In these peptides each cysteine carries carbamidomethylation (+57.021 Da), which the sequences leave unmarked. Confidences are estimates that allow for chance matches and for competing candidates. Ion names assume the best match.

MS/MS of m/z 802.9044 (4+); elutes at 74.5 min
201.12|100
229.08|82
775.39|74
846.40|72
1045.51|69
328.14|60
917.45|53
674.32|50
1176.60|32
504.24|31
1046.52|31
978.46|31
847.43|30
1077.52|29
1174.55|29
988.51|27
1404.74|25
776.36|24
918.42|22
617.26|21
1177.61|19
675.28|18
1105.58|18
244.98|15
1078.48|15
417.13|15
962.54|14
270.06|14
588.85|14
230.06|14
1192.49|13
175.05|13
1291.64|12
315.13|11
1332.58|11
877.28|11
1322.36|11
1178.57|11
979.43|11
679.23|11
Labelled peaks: -
Interpretation: no reliable match

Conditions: Digestion of the proteins employed trypsin. Precursors were fragmented using HCD. Expect fragment mass errors of up to 0.5 m/z.